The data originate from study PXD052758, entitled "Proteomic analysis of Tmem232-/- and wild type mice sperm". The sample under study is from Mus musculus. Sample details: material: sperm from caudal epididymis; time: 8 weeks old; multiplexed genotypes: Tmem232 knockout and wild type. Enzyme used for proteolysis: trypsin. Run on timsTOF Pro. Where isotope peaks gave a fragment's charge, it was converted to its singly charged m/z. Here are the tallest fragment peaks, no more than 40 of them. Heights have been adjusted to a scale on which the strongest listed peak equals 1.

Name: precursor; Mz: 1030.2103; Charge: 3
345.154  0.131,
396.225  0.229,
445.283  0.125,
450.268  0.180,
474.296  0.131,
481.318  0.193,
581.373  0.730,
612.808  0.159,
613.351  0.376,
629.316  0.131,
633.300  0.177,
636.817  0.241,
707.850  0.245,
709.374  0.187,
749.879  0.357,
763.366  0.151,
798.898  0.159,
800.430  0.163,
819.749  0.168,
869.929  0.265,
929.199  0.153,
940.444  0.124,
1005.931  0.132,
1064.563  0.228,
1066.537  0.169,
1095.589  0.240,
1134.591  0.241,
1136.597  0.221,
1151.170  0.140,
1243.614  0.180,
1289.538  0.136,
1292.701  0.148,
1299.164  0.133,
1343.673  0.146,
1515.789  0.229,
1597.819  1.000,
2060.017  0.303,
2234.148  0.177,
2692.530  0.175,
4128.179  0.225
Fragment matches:
y_5+ 581.37
y_10+ 1134.59
b_6+ 613.35
b_14+ 1343.67
Call: AVLTIDETGTEAAAATVLQVATYSMPPIVR
Conf.: possible, 60%
Competing matches: nothing close